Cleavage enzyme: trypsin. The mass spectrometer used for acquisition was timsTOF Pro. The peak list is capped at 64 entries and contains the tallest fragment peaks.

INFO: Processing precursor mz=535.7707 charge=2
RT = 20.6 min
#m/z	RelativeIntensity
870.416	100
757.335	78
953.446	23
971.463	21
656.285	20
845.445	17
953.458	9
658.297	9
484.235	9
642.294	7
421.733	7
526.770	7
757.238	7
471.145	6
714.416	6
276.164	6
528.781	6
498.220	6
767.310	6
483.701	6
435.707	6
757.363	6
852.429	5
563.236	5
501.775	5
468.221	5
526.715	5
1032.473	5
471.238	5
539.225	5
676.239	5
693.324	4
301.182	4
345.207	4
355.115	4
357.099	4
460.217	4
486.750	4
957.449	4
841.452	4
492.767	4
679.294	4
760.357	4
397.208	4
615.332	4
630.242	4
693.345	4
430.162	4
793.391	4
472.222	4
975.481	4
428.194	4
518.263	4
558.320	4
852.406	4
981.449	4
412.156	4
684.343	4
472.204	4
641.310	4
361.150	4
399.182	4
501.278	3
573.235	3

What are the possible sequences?
VTLTDGSSYK (confidence 0.99)

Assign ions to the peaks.
y8 at 870.416; y7 at 757.335; y9 at 971.463; y6 at 656.285; y9-H2O at 953.458; y4 at 484.235; prec-H2O++ at 526.770; y8++ at 435.707; y3 at 397.208; y8-H2O at 852.406

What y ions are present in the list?
y3, y4, y6, y7, y8 and y9.

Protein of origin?
Large ribosomal subunit protein bL31 (rpmE, B8H4M5), residues 14 to 23.

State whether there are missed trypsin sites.
It has none.